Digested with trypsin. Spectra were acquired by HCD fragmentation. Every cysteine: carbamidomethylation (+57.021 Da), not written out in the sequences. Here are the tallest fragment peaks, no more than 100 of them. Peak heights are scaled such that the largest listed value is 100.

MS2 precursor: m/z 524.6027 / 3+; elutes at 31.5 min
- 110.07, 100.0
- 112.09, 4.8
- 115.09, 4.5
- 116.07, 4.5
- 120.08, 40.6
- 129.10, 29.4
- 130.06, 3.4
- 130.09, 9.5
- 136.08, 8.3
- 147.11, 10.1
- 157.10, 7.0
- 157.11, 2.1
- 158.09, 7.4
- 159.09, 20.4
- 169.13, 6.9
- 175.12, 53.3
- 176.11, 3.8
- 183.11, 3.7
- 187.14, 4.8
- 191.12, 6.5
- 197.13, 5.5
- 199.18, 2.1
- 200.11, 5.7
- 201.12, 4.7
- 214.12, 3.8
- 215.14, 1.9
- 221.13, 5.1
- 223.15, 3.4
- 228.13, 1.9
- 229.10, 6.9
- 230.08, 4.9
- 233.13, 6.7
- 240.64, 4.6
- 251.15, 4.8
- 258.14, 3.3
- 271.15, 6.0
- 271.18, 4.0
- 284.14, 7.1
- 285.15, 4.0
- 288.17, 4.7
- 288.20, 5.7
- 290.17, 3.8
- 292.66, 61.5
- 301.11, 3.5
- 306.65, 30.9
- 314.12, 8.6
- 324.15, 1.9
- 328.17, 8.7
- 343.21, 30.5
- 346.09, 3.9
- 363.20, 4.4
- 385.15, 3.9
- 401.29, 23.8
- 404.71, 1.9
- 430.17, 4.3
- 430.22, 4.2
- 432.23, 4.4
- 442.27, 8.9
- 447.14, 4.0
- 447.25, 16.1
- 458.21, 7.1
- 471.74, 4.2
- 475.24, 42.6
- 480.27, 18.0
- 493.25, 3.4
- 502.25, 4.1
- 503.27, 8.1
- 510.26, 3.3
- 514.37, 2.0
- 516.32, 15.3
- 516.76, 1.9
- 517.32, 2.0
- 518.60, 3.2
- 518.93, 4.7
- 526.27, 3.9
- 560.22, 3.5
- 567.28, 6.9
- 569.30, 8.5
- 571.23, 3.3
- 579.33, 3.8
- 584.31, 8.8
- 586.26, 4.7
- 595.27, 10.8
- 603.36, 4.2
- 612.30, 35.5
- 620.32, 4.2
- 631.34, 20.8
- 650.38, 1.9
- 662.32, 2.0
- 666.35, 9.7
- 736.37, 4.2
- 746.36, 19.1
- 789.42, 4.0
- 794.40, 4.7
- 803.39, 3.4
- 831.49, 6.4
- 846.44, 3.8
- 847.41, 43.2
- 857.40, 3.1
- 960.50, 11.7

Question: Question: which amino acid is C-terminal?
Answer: It is arginine (R).

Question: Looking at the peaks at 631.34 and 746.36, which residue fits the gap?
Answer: The gap comes to 115.02. The residue that fits is aspartate (D), residue mass 115.03.

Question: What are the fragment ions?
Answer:
| m/z | ion |
|---|---|
| 110.07 | imm H |
| 175.12 | y1 |
| 847.41 | y7 |
| 475.24 | b3 |
| 120.08 | imm F |
| 612.30 | b4 |
| 306.65 | b4++ |
| 401.29 | y3 |
| 631.34 | y5 |
| 746.36 | y6 |
| 447.25 | a3 |
| 960.50 | y8 |
| 595.27 | b4-NH3 |
| 584.31 | a4 |
| 328.17 | b2 |
| 158.09 | y1-NH3 |
| 458.21 | b3-NH3 |
| 288.20 | y2 |
| 200.11 | b1 |
| 197.13 | int LT-H2O |
| 251.15 | int HL |
| 112.09 | imm R-NH3 |
| 187.14 | int LT-CO |
| 586.26 | b9++ |
| 518.93 | p-NH3+++ |
| 363.20 | b5++ |
| 271.18 | y2-NH3 |
| 447.14 | int TDDD |
| 346.09 | int DDD |
| 223.15 | int HL-CO |
| 518.60 | p-H2O+++ |
| 157.11 | y1-H2O |
| 215.14 | int LT |
| 404.71 | b6-H2O++ |

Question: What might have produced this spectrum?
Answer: [Carbamyl]-RQFHLTDDDLLR (secure, 99%)